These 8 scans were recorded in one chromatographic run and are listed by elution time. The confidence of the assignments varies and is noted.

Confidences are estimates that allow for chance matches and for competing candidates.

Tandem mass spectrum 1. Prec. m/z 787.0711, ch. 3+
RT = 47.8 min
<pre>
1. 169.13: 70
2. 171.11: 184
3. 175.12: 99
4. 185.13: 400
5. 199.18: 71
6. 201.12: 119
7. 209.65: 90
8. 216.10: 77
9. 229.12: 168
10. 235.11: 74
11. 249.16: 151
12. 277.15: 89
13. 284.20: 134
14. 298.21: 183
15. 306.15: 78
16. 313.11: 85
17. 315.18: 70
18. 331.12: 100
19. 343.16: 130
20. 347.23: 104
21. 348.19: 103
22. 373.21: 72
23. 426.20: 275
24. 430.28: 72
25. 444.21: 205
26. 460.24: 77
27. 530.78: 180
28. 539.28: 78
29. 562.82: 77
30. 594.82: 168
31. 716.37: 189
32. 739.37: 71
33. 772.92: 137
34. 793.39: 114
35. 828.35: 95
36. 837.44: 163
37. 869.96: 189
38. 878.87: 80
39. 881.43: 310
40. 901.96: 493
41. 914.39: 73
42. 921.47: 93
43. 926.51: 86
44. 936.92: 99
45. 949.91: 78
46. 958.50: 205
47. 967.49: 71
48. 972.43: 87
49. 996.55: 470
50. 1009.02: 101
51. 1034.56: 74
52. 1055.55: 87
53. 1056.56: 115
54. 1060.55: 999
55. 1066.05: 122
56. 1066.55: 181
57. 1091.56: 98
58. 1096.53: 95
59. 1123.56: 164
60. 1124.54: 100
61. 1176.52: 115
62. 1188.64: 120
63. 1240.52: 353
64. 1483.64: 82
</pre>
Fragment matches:
  171.11 LG internal
  175.12 y1
  185.13 AL internal
  201.12 a2
  216.10 NT internal
  229.12 b2
  313.11 DNT-H2O internal
  315.18 WK internal
  331.12 DNT internal
  343.16 b3
  426.20 b4-H2O
  430.28 y4
  444.21 b4
  530.78 y10++
  539.28 b5-H2O
  562.82 y11-CH4SO++
  594.82 y11++
  716.37 y13++
  772.92 y14++
  793.39 y7
  837.44 y15++
  869.96 y16-CH4SO++
  901.96 y16++
  926.51 y17-CH4SO++
  958.50 y17++
  996.55 y10-CH4SO
  1009.02 y18++
  1060.55 y10
  1066.05 y19++
  1066.55 y19++ isotope
  1091.56 y20-CH4SO++
  1123.56 y20++
  1188.64 y11
Plausible peptides:
1. IDNTIEELGWKPGISM[Oxidation]EAALR 99%
Precursor error: +1.1 ppm
Protein match: Bifunctional UDP-4-keto-pentose/UDP-xylose synthase (H16_B1642, Q0K0P7)
Order not shown by the fragments: G9-W10, P12-I14, S15-E17, A18-L20

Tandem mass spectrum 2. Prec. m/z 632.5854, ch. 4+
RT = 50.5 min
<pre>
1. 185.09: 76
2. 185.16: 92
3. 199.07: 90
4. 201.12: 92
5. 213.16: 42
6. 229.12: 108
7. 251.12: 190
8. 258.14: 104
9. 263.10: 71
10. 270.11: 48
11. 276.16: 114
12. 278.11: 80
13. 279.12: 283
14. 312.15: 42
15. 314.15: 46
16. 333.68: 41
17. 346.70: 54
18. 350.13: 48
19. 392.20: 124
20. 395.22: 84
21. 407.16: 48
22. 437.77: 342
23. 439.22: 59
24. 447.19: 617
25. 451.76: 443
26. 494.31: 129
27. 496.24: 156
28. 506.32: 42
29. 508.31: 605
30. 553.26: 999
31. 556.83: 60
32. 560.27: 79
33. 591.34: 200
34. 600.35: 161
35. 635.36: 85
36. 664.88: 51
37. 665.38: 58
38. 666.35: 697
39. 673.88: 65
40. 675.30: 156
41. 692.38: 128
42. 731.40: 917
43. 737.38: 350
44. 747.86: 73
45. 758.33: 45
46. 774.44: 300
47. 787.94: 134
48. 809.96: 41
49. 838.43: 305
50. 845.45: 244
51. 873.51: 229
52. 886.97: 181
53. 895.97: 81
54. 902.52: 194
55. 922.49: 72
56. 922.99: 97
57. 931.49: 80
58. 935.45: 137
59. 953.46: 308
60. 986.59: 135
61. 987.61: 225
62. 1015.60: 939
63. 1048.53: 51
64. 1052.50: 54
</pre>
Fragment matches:
  185.09 PS internal
  185.16 a2
  201.12 DL-CO internal
  213.16 b2
  229.12 DL internal
  258.14 y2-H2O
  263.10 FD internal
  276.16 y2
  278.11 GGY internal
  333.68 y6++
  346.70 b6++
  350.13 SFD internal
  395.22 b7++
  407.16 GGYE internal
  439.22 y3
  447.19 PSFD internal
  451.76 b8++
  496.24 y4
  506.32 b4
  508.31 b9++
  553.26 y5
  556.83 b10++
  560.27 PSFDL internal
  591.34 b11-H2O++
  600.35 b11++
  635.36 b5
  664.88 b12-H2O++
  665.38 b12-H2O++ isotope
  666.35 y6
  673.88 b12++
  675.30 PSFDLD internal
  692.38 b6
  731.40 b13++
  737.38 y7
  747.86 y14-H2O++
  787.94 b14++
  838.43 y8
  845.45 b15++
  886.97 b16-H2O++
  895.97 b16++
  902.52 b8
  922.49 b17-H2O++
  922.99 b17-H2O++ isotope
  931.49 b17++
  935.45 y9-H2O
  953.46 y9
  987.61 a9
  1015.60 b9
  1048.53 y10-H2O
Plausible peptides:
1. LVRHEGPLLPSFDLDTALGGYEK 99%
Precursor error: +0.3 ppm
Protein match: NAD-reducing hydrogenase HoxS subunit alpha (hoxF, P22317)
Order not shown by the fragments: L1-V2, R3-H4, E22-K23

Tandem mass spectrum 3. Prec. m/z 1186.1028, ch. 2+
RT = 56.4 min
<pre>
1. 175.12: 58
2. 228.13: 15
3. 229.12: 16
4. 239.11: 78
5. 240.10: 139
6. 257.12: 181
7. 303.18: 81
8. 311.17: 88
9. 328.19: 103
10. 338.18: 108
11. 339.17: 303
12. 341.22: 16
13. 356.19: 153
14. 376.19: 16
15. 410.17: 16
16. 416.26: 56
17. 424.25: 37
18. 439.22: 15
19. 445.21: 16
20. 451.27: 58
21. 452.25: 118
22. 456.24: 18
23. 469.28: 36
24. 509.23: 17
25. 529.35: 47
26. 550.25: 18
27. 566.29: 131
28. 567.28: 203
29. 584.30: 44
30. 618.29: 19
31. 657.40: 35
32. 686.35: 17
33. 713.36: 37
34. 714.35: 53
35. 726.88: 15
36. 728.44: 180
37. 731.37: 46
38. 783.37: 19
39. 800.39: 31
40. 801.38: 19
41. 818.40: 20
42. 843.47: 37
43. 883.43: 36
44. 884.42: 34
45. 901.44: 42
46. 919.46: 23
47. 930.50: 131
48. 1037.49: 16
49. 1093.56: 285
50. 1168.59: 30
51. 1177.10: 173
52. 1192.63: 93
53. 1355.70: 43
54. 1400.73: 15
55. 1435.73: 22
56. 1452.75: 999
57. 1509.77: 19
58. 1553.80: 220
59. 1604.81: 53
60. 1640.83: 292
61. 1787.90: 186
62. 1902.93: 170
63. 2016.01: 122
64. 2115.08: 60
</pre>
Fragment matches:
  175.12 y1
  228.13 QV internal
  229.12 LD internal
  239.11 b2-H2O
  240.10 b2-NH3
  257.12 b2
  303.18 y2
  328.19 VLD internal
  338.18 b3-H2O
  339.17 b3-NH3
  341.22 QVL internal
  356.19 b3
  376.19 LDF internal
  416.26 y3
  451.27 b4-H2O
  452.25 b4-NH3
  456.24 QVLD internal
  469.28 b4
  529.35 y4
  566.29 b5-H2O
  567.28 b5-NH3
  584.30 b5
  657.40 y5
  713.36 b6-H2O
  714.35 b6-NH3
  726.88 y12++
  728.44 y6
  731.37 b6
  800.39 b7-H2O
  801.38 b7-NH3
  818.40 b7
  843.47 y7
  901.44 b8-H2O
  919.46 b8
  930.50 y8
  1093.56 y9
  1177.10 parent-H2O++
  1192.63 y10
  1355.70 y11
  1435.73 y12-NH3
  1452.75 y12
  1553.80 y13
  1640.83 y14
  1787.90 y15
  1902.93 y16
  2016.01 y17
  2115.08 y18
Plausible peptides:
1. QQVLDFSTPYVYSDAQLIQR 99%
Precursor error: +2.3 ppm
Protein match: ABC-type transporter, periplasmic component: PAAT family (H16_A0772, Q0KDK2)
Order not shown by the fragments: none

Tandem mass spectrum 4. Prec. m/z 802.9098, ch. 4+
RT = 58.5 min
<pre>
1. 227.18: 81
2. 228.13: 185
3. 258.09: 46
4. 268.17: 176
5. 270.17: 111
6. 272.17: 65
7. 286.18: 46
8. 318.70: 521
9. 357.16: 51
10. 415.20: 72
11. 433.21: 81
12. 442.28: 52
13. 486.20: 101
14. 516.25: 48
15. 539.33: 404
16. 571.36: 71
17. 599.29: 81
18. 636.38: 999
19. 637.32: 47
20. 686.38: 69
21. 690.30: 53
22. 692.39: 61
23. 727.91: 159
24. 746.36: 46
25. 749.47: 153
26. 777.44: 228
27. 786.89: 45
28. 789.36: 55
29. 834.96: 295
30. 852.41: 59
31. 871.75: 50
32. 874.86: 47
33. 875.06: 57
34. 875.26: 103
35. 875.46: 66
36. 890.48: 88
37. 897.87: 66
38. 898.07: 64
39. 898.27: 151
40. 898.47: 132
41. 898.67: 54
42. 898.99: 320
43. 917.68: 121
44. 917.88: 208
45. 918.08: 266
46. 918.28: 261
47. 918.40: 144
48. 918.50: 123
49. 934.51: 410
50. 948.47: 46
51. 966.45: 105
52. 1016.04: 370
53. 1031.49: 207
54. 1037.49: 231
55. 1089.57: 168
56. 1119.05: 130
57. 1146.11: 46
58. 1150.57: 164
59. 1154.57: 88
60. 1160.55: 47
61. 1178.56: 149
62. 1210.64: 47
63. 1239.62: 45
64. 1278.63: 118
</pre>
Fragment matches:
  258.09 PC[Carbamidomethyl] internal
  268.17 b3-H2O
  270.17 y5++
  272.17 y2
  286.18 b3
  318.70 y6++
  357.16 PC[Carbamidomethyl]V internal
  415.20 b4-H2O
  433.21 b4
  442.28 y4
  486.20 PC[Carbamidomethyl]VE internal
  539.33 y5
  599.29 PC[Carbamidomethyl]VEL internal
  636.38 y6
  690.30 b6
  692.39 y12++
  727.91 y13++
  746.36 PC[Carbamidomethyl]VELF internal
  749.47 y7
  777.44 y14++
  789.36 b7
  834.96 y15++
  890.48 y16-NH3++
  898.99 y16++
  918.40 b8
  934.51 y17++
  1016.04 y18++
  1031.49 b9
  1089.57 y19++
  1146.11 y20++
  1150.57 a10
  1160.55 b10-H2O
  1178.56 b10
  1210.64 y21++
Plausible peptides:
1. VVSM[Oxidation]PC[Carbamidomethyl]VELFYAQDVAYRDTVLPPGLPR 99%
Precursor error: +0.1 ppm
Protein match: Transketolase, chromosomal (cbbTC, P21725)
Order not shown by the fragments: V1-S3, P5-C6, Y17-V21, G25-L26, P27-R28

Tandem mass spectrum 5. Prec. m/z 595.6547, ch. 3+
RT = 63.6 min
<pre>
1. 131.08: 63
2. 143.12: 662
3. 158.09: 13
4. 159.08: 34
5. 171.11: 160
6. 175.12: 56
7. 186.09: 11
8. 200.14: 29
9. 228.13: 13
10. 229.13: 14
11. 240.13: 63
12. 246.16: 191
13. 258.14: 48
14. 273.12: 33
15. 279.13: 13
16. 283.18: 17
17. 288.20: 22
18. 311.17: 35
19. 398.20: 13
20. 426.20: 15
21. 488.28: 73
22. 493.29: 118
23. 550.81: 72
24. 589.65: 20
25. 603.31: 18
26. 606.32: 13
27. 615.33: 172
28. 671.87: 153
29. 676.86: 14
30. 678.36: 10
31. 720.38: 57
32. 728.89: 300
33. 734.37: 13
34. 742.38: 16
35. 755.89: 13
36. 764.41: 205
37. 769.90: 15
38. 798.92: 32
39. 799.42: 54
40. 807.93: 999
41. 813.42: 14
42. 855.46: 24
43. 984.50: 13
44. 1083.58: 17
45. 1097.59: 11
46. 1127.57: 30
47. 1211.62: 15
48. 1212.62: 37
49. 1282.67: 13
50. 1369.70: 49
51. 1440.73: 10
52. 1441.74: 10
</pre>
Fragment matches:
  131.08 SA-CO internal
  143.12 a2
  158.09 y1-NH3
  159.08 SA internal
  171.11 b2
  175.12 y1
  186.09 AN internal
  200.14 NI-CO internal
  228.13 NI internal
  229.13 y2-NH3
  240.13 b3-H2O
  246.16 y2
  258.14 b3
  273.12 SAN internal
  311.17 b4-H2O
  426.20 b5-NH3
  488.28 y4
  493.29 y8++
  550.81 y9++
  589.65 parent-H2O+++
  603.31 y5
  606.32 y10-H2O++
  615.33 y10++
  671.87 y11++
  720.38 y12-NH3++
  728.89 y12++
  742.38 y6-NH3
  755.89 y13-NH3++
  764.41 y13++
  798.92 y14-H2O++
  799.42 y14-NH3++
  807.93 y14++
  855.46 y7-NH3
  1083.58 y9-NH3
  1212.62 y10-NH3
Plausible peptides:
1. GISANIEDLLRDLEAR 99%
Precursor error: -0.3 ppm
Protein match: Cytidylate kinase (cmk, Q0KDH7)
Order not shown by the fragments: G1-I2, L9-R11, L13-E14

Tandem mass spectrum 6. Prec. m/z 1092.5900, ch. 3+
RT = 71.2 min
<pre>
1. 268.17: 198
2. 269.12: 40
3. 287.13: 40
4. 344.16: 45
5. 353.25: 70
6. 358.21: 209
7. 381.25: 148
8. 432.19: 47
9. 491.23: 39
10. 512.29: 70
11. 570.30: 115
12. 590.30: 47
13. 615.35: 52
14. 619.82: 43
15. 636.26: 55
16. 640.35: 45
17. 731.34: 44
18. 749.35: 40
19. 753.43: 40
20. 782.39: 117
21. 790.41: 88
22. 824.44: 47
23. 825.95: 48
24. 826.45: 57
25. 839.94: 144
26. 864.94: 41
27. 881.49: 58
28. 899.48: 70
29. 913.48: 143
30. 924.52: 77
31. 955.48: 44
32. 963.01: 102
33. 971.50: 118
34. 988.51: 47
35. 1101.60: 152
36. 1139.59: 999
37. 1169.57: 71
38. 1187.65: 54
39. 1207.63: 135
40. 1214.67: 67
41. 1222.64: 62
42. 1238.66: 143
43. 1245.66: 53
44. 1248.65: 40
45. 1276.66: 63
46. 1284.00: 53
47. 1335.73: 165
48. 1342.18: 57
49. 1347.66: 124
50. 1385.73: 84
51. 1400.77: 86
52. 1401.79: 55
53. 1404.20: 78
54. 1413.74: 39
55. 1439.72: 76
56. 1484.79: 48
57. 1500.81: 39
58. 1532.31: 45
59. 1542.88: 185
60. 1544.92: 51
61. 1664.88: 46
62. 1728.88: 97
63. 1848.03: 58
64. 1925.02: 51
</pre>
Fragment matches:
  268.17 PGL internal
  344.16 PM[Oxidation]V internal
  358.21 y3
  381.25 PGLL internal
  491.23 PM[Oxidation]VF internal
  512.29 PGLLM internal
  570.30 y12++
  590.30 PM[Oxidation]VFV internal
  615.35 y6
  864.94 y17++
  971.50 y10
  1139.59 y12
  1238.66 y13
  1276.66 y25++
  1342.18 y26++
  1385.73 y14
  1484.79 y15
  1532.31 y30++
  1664.88 y17-CH4SO
  1728.88 y17
Plausible peptides:
1. IVPGLLMGALQFGHLPM[Oxidation]VFVPAGPMASGLPNK 90%
Precursor error: +1.5 ppm
Protein match: Phosphogluconate dehydratase (edd1, Q0KCF2)
Order not shown by the fragments: I1-V2, P3-L6, G8-L15, P16-M17, P21-A22, G23-A26, S27-L29, P30-K32

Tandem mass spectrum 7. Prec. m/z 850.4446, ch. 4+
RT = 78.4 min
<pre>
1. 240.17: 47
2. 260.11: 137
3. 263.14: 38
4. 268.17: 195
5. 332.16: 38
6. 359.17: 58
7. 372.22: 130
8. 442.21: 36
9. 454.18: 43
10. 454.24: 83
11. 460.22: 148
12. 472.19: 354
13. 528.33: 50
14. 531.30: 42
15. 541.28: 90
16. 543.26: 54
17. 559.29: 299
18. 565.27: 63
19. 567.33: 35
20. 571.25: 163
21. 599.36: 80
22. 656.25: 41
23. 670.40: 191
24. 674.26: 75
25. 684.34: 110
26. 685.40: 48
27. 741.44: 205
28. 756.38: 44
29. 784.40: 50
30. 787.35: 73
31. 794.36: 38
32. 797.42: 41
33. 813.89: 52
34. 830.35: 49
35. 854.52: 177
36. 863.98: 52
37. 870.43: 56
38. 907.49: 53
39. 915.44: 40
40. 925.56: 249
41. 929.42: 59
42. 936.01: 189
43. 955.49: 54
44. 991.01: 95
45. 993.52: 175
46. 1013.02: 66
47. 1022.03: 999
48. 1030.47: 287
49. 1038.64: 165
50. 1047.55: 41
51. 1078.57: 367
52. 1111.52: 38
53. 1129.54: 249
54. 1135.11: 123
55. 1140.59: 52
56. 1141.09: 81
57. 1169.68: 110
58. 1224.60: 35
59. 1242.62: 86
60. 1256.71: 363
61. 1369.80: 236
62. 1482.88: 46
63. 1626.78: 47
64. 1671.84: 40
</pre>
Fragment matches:
  260.11 AGM internal
  268.17 VPA internal
  332.16 ISM internal
  372.22 y4
  472.19 PAGMD internal
  528.33 y5
  543.26 b5-H2O
  571.25 PAGMDV internal
  599.36 y6
  670.40 y7
  685.40 y14++
  741.44 y8
  854.52 y9
  863.98 y17++
  907.49 y18++
  925.56 y10
  936.01 y19++
  1013.02 y21-NH3++
  1038.64 y11
  1169.68 y12
  1256.71 y13
  1369.80 y14
  1482.88 y15
Plausible peptides:
1. SVM[Oxidation]QVPAGMDVLLGNGSDEIISMLALAAARPGAK 80%
2. SVMQVPAGM[Oxidation]DVLLGNGSDEIISMLALAAARPGAK 10%
Protein match: Histidinol-phosphate aminotransferase (hisC, A0A1U9UT37)

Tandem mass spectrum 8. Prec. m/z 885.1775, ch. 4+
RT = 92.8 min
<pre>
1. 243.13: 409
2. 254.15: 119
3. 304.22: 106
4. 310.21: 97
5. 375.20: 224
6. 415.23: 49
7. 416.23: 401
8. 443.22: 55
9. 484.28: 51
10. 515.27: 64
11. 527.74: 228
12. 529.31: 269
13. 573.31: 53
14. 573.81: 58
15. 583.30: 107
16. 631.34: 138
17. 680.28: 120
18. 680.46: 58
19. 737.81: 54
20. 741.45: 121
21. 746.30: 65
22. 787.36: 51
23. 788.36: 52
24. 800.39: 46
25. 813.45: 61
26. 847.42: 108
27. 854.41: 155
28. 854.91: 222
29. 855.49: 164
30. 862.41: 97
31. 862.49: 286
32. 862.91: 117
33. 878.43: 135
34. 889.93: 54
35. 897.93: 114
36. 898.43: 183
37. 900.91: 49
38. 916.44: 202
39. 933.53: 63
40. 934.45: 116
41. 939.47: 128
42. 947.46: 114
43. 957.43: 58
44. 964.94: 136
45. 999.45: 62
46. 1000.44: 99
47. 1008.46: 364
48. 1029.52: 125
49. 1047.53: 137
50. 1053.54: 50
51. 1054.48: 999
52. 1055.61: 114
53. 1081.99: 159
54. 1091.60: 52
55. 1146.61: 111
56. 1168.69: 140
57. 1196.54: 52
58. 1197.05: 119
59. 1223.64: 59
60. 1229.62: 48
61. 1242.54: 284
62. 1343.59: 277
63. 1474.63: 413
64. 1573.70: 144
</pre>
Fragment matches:
  243.13 b2
  375.20 y3
  484.28 b4
  527.74 y10++
  583.30 y5
  631.34 b5
  737.81 y14++
  787.36 y15++
  847.42 b7
  900.91 y17++
  916.44 b8-H2O
  934.45 b8
  957.43 y9
  964.94 y19++
  999.45 y20-H2O++
  1008.46 y20++
  1029.52 b9-H2O
  1047.53 b9
  1054.48 y10
  1081.99 y21++
  1146.61 b10
  1196.54 y23++
  1197.05 y23++ isotope
  1242.54 y12
  1343.59 y13
  1474.63 y14
  1573.70 y15
Plausible peptides:
1. IELQFSESLVTQFSGANLVMTGMPGMADHAPMK 99%
Precursor error: -0.1 ppm
Protein match: Copper homeostasis periplasmic binding protein CopC (copC, Q0JZ59)
Order not shown by the fragments: I1-E2, L3-Q4, S6-E7, T11-Q12, G15-A16, N17-L18, G22-M23, G25-D28, H29-A30, P31-K33

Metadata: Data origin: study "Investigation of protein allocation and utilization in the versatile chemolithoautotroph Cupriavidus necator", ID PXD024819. The biological material was derived from Cupriavidus necator H16. Bead-beating lysis in urea/TEAB, DTT reduction, chloroacetamide alkylation, Lys-C and trypsin digestion, SPE cleanup; nanoLC C18 (50 cm) 90 min gradient on Q Exactive HF, data-dependent top-8 acquisition, label-free. The sample: strain: H16 (DSM 428); genome: GCA_000009285.2; material: whole cells; setting: chemostat steady state; medium: minimal medium, ammonium limitation (fructose carbon source); dilution rate: 0.20 per hour. Cleaved with trypsin. Instrument: Q Exactive HF (fragmentation by HCD).